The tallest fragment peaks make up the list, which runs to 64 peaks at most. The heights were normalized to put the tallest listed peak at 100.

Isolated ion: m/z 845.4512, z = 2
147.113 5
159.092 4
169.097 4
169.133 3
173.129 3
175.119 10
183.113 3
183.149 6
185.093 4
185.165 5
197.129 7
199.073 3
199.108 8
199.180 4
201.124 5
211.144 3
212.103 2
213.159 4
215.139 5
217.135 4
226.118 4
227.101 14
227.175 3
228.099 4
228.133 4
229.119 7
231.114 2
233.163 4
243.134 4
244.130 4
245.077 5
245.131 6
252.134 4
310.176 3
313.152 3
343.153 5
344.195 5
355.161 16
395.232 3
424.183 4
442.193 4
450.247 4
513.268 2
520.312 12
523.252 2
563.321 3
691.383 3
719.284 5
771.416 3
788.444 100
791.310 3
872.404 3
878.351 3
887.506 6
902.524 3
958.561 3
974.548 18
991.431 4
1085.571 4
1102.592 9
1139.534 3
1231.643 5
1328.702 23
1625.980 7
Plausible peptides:
#1 LTFPEQSVPGALQFR - 99%
PTMs: none; Intensity explained: 61%; Backbone bonds with an ion: 11 of 14; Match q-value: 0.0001; Residues the ladder does not order: L1-T2, G10-A11, Q13-F14
Fragment annotation: [(175.12, "y1"), (197.13, "b2-H2O"), (199.11, "int(PE-CO)"), (215.14, "b2"), (217.14, "int(FP-CO)"), (226.12, "int(PGA)"), (227.10, "int(PE)"), (245.13, "int(FP)"), (344.20, "b3-H2O"), (355.16, "int(PEQ)"), (442.19, "int(PEQS)"), (450.25, "y3"), (563.32, "y4"), (691.38, "y6"), (771.42, "y7-NH3"), (788.44, "y7"), (887.51, "y8"), (974.55, "y9"), (1085.57, "y10-NH3"), (1102.59, "y10"), (1231.64, "y11"), (1328.70, "y12")]

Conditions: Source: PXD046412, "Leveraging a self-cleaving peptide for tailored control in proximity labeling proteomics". Organism of origin: Homo sapiens. Recorded for this sample: material: cells; extract: streptavidin pull-down of biotinylated proteins. Protease used: trypsin. Instrument | Q Exactive HF. These are deconvoluted peaks, so an ion of higher charge, the precursor included, can appear at its 1+ m/z.